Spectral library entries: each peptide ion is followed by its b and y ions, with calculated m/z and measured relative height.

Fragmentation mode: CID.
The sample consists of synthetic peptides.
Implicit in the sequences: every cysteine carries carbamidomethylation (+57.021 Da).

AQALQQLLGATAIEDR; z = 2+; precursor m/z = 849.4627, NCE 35
271.140 Th / 3 b3
290.146 Th / 4 y2
384.224 Th / 3 b4
419.188 Th / 18 y3
473.254 Th / 1 y9++
512.283 Th / 4 b5
532.273 Th / 15 y4
593.825 Th / 1 y11++
603.310 Th / 21 y5
640.341 Th / 7 b6
657.854 Th / 1 y12++
704.357 Th / 34 y6
714.396 Th / 3 y13++
749.915 Th / 5 y14++
753.425 Th / 17 b7
775.394 Th / 21 y7
813.944 Th / 1 y15++
832.416 Th / 100 y8
866.509 Th / 29 b8
923.531 Th / 11 b9
945.500 Th / 36 y9
994.568 Th / 20 b10
1058.584 Th / 20 y10
1095.616 Th / 11 b11
1166.653 Th / 6 b12
1186.643 Th / 17 y11
1279.737 Th / 16 b13
1314.701 Th / 14 y12
1408.779 Th / 4 b14
1427.785 Th / 3 y13
1498.822 Th / 4 y14
1523.806 Th / 3 b15

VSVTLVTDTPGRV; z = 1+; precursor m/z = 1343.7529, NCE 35
387.224 Th / 1 b4
428.262 Th / 5 y4
500.308 Th / 1 b5
529.309 Th / 57 y5
599.376 Th / 1 b6
644.336 Th / 3 y6
745.384 Th / 2 y7
815.451 Th / 1 b8
844.452 Th / 2 y8
916.499 Th / 1 b9
957.536 Th / 5 y9
1013.551 Th / 1 b10
1058.584 Th / 2 y10
1070.573 Th / 1 b11
1157.652 Th / 3 y11
1226.674 Th / 30 b12
1244.684 Th / 100 y12

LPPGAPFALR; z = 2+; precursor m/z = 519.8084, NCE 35
175.119 Th / 1 y1
211.144 Th / 21 b2
288.203 Th / 1 y2
302.184 Th / 1 y5++
308.197 Th / 1 b3
337.703 Th / 1 y6++
359.240 Th / 1 y3
365.218 Th / 1 b4
366.214 Th / 1 y7++
414.740 Th / 43 y8++
436.255 Th / 9 b5
463.266 Th / 74 y9++
506.309 Th / 1 y4
533.308 Th / 1 b6
603.361 Th / 11 y5
674.398 Th / 1 y6
680.377 Th / 1 b7
731.420 Th / 4 y7
751.414 Th / 1 b8
828.473 Th / 100 y8
864.498 Th / 1 b9
925.525 Th / 1 y9

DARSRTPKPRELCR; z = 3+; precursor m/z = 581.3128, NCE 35
168.078 Th / 1 y2++
172.090 Th / 1 b3++
175.119 Th / 14 y1
187.071 Th / 1 b2
289.142 Th / 1 y4++
293.656 Th / 4 b5++
335.150 Th / 5 y2
343.172 Th / 15 b3
344.180 Th / 5 b6++
367.192 Th / 1 y5++
415.719 Th / 12 y6++
430.204 Th / 6 b4
448.234 Th / 47 y3
456.754 Th / 7 b8++
479.766 Th / 7 y7++
505.281 Th / 16 b9++
528.293 Th / 100 y8++
577.276 Th / 7 y4
583.331 Th / 9 b10++
586.306 Th / 6 b5
647.852 Th / 14 b11++
656.867 Th / 15 y10++
687.353 Th / 8 b6
700.383 Th / 50 y11++
704.394 Th / 16 b12++
733.377 Th / 4 y5
778.434 Th / 2 y12++
784.406 Th / 76 b7
784.410 Th / 76 b13++
830.430 Th / 6 y6
912.501 Th / 1 b8
958.525 Th / 1 y7
1009.554 Th / 1 b9
1055.578 Th / 4 y8
1156.625 Th / 1 y9
1165.655 Th / 1 b10

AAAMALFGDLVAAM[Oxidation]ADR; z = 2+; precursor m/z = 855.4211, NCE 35
290.146 Th / 3 y2
345.159 Th / 2 b4
361.183 Th / 11 y3
416.196 Th / 5 b5
489.240 Th / 1 y9++
508.218 Th / 30 y4
529.280 Th / 12 b6
579.255 Th / 60 y5
591.285 Th / 2 y11++
647.827 Th / 1 y12++
650.293 Th / 100 y6
676.349 Th / 30 b7
683.345 Th / 3 y13++
733.370 Th / 11 b8
748.865 Th / 4 y14++
749.361 Th / 39 y7
784.384 Th / 6 y15++
848.397 Th / 1 b9
862.445 Th / 7 y8
961.481 Th / 28 b10
977.472 Th / 17 y9
1034.494 Th / 65 y10
1060.550 Th / 69 b11
1131.587 Th / 45 b12
1181.562 Th / 43 y11
1202.624 Th / 23 b13
1294.646 Th / 13 y12
1349.659 Th / 13 b14
1365.683 Th / 4 y13
1420.696 Th / 6 b15
1496.724 Th / 1 y14
1535.723 Th / 6 b16
1567.761 Th / 1 y15

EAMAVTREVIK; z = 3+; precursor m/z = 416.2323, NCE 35
147.113 Th / 5 y1
180.136 Th / 1 y3++
201.087 Th / 9 b2
260.197 Th / 8 y2
322.708 Th / 6 y5++
332.127 Th / 1 b3
359.265 Th / 14 y3
373.232 Th / 100 y6++
380.195 Th / 5 b7++
422.766 Th / 73 y7++
458.285 Th / 40 y8++
488.308 Th / 6 y4
494.250 Th / 11 b9++
502.233 Th / 11 b5
523.805 Th / 18 y9++
550.792 Th / 6 b10++
559.324 Th / 3 y10++
603.281 Th / 4 b6
644.409 Th / 1 y5
745.457 Th / 1 y6
844.525 Th / 1 y7
888.424 Th / 1 b8
987.493 Th / 1 b9